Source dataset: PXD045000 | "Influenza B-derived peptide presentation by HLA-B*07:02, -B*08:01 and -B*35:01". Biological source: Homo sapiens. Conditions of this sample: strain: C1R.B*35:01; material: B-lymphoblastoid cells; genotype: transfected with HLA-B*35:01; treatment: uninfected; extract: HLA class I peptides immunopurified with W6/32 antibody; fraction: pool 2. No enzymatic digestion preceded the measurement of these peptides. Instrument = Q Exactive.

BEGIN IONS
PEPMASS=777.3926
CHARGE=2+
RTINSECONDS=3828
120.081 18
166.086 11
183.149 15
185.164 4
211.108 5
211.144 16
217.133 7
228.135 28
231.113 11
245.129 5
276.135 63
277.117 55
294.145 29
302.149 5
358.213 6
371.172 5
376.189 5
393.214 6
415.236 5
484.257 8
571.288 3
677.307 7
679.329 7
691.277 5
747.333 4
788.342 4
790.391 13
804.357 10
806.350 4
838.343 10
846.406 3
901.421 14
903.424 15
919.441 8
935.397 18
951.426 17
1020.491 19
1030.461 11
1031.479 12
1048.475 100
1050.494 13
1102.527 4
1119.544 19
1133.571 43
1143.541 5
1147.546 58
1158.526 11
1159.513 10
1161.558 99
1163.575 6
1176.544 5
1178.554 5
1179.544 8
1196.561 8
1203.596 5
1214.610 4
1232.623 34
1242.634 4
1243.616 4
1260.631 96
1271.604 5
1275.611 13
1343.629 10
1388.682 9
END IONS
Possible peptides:
1. GLPFGCSKEEIVQF 99%
Mass error: +7.1 ppm; Neutral mass: 1552.771 Da; Order not shown by the fragments: G1-F4, G5-K8
Marked peaks: 120.081 Imm-F | 166.086 y1 | 183.149 internal LP-CO | 211.144 internal LP | 217.133 internal PF-CO | 228.135 internal VQ | 245.129 internal PF | 276.135 y2-H2O | 277.117 y2-NH3 | 294.145 y2 | 302.149 internal PFG | 358.213 internal LPF | 376.189 y3-NH3 | 393.214 y3 | 415.236 b4 | 790.391 b8 | 901.421 b9-H2O | 919.441 b9 | 1030.461 b10-H2O | 1048.475 b10 | 1133.571 a11 | 1143.541 b11-H2O | 1161.558 b11 | 1260.631 b12 | 1388.682 b13